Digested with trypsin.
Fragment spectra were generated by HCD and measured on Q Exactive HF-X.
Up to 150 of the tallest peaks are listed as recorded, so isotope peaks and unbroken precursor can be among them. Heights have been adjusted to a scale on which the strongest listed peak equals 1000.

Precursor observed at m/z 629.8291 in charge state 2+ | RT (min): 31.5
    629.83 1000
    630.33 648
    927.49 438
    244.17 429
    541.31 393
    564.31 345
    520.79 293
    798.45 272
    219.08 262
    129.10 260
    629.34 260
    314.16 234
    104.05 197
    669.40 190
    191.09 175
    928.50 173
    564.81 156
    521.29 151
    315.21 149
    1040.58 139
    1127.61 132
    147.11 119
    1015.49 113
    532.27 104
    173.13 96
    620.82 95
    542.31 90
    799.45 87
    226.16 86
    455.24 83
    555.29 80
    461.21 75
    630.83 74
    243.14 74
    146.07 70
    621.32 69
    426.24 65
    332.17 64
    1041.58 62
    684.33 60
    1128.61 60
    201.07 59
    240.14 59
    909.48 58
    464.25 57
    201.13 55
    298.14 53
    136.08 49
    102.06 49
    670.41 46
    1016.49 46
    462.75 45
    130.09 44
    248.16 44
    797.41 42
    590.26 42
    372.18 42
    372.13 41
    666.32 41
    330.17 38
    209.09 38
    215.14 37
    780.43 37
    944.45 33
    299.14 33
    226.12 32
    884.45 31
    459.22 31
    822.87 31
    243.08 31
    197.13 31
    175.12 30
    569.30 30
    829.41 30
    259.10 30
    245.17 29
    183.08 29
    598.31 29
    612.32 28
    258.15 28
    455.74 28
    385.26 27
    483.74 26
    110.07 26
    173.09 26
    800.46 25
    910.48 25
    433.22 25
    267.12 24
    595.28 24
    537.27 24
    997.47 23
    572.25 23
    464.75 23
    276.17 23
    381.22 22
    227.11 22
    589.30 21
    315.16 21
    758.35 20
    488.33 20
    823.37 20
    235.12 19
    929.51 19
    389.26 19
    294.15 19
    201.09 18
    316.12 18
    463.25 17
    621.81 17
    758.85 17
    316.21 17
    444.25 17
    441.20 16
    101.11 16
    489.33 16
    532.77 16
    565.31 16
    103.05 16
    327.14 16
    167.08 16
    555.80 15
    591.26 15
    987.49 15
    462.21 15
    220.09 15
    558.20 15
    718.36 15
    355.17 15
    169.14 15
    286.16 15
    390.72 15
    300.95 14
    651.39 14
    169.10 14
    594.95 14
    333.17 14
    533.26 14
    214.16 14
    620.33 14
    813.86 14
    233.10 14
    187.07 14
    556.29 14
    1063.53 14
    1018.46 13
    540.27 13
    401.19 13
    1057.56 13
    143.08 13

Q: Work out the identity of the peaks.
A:
* 147.11 = y1 +K
* 244.17 = y2 +P
* 315.21 = y3 +A
* 444.25 = y4 +E
* 541.31 = y5 +P
* 669.40 = y6 +K
* 798.45 = y7 +E
* 927.49 = y8 +E
* 464.25 = y8^2+
* 1040.58 = y9 +I
* 520.79 = y9^2+
* 1127.61 = y10 +S
* 564.31 = y10^2+
* 219.08 = b2 +MS
* 332.17 = b3 +I
* 461.21 = b4 +E
* 590.26 = b5 +E
* 718.36 = b6 +K
* 944.45 = b8 +PE
* 1015.49 = b9 +A
* 129.10 = y1-H2O
* 130.09 = y1-NH3
* 226.16 = y2-H2O
* 426.24 = y4-H2O
* 651.39 = y6-H2O
* 780.43 = y7-H2O
* 390.72 = y7-H2O^2+
* 909.48 = y8-H2O
* 455.24 = y8-H2O^2+
* 201.07 = b2-H2O
* 314.16 = b3-H2O
* 572.25 = b5-H2O
* 997.47 = b9-H2O
* 191.09 = a2
* 433.22 = a4
* 987.49 = a9
* 620.82 = precursor-H2O^2+
* 629.83 = precursor^2+
* 169.10 = int AP
* 173.09 = int EA-CO
* 173.13 = int SI-CO
* 183.08 = int EA-H2O
* 201.09 = int EA
* 201.13 = int SI
* 209.09 = int PE-H2O
* 215.14 = int IE-CO
* 227.11 = int PE
* 240.14 = int EK-H2O
* 243.14 = int IE
* 258.15 = int EK
* 259.10 = int EE
* 298.14 = int PEA
* 330.17 = int SIE
* 372.18 = int IEE
* 459.22 = int SIEE
* 101.11 = Imm-K
* 102.06 = Imm-E
* 104.05 = Imm-M
* 220.09 = b2 isotope
* 245.17 = y2 isotope
* 315.16 = b3-H2O isotope
* 316.21 = y3 isotope
* 333.17 = b3 isotope
* 455.74 = y8-H2O^2+ isotope
* 462.21 = b4 isotope
* 464.75 = y8^2+ isotope
* 521.29 = y9^2+ isotope
* 542.31 = y5 isotope
* 564.81 = y10^2+ isotope
* 565.31 = y10^2+ 2nd isotope
* 591.26 = b5 isotope
* 621.32 = precursor-H2O^2+ isotope
* 630.33 = precursor^2+ isotope
* 630.83 = precursor^2+ 2nd isotope
* 670.41 = y6 isotope
* 799.45 = y7 isotope
* 800.46 = y7 2nd isotope
* 910.48 = y8-H2O isotope
* 928.50 = y8 isotope
* 929.51 = y8 2nd isotope
* 1016.49 = b9 isotope
* 1041.58 = y9 isotope
* 1128.61 = y10 isotope

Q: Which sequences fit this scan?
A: MSIEEKPEAPK
Certainty: 99%
Next best: none in contention

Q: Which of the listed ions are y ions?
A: y1, y2, y3, y4, y5, y6, y7, y8, y9 and y10.